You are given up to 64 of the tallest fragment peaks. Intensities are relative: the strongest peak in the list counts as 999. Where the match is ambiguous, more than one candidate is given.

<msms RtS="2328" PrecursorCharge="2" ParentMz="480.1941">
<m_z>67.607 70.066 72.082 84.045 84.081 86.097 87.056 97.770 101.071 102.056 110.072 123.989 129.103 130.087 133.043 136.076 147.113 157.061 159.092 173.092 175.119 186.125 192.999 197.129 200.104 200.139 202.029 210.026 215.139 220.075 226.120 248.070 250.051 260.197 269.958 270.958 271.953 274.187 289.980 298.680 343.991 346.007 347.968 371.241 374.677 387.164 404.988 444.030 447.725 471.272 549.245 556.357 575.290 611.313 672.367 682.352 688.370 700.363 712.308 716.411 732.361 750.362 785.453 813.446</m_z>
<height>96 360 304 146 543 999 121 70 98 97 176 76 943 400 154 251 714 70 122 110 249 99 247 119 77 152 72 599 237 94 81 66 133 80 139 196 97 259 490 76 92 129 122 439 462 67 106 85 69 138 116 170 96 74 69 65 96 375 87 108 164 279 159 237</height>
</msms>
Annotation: y1 = 175.119, y2 = 274.187, y4 = 549.245, y5 = 712.308, b2 = 248.070, a1 = 133.043, a2 = 220.075, imm(V) = 72.082, imm(Y) = 136.076
Proposed peptide: C(cam)SYC(cam)DVR (0.40)
Neutral mass: 958.374 Da

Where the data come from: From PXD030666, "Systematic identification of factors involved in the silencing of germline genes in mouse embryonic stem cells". The sample material stems from Mus musculus. Experimental condition: material: embryonic stem cells; genotype: Usp7 knockout; treatment: anti-USP7 immunoprecipitation; extract: USP7 immunoprecipitate. The digestion used trypsin. The instrument was Q Exactive Plus.